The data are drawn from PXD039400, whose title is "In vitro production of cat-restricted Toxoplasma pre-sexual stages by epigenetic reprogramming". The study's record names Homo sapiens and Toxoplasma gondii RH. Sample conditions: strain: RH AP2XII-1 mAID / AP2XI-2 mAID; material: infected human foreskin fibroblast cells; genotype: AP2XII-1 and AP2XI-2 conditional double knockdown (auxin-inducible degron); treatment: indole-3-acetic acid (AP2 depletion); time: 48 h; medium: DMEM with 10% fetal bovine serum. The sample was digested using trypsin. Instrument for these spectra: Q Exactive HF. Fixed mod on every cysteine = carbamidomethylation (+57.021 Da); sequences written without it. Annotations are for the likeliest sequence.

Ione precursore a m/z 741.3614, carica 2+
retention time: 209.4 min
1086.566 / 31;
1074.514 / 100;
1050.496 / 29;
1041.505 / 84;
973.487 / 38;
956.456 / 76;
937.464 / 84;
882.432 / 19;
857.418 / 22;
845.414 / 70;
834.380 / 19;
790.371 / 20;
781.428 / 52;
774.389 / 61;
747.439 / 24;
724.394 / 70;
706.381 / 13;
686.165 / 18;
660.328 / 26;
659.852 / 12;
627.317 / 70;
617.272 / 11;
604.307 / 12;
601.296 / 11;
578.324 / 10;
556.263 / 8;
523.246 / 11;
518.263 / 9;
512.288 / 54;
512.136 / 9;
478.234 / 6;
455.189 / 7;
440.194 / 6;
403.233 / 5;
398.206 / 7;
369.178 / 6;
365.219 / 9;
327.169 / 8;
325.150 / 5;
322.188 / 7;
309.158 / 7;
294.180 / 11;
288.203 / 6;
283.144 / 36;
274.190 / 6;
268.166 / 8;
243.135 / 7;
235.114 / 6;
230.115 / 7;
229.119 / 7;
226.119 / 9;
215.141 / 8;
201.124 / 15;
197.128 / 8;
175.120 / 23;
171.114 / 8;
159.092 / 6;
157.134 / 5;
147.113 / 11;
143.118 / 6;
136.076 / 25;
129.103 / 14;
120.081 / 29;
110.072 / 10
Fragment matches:
  147.11 y1 +K
  294.18 y2 +F
  365.22 y3 +A
  512.29 y4 +F
  627.32 y5 +N(deam)
  774.39 y6 +F
  845.41 y7 +A
  973.49 y8 +Q
  1074.51 y9 +T
  129.10 y1-H2O
  956.46 y8-NH3
  283.14 a2
  230.12 internal TQ
  309.16 internal PTQ-H2O
  327.17 internal PTQ
  398.21 internal PTQA
  120.08 immonium F
  136.08 immonium Y
Peptide: YFPTQAFN(deam)FAFK
Chance of being right: 99%
Mods: deamidation on N8
Chemical formula: C75H96N14O18
Calculated mass: 1480.7027 Da
Bond coverage: 9 of 11
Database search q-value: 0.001
Protein match: ADP/ATP translocase (BN1205_001930, B9PRA8)
Neutral mass: 1480.708 Da
Stretches of unproven order: Y1-P3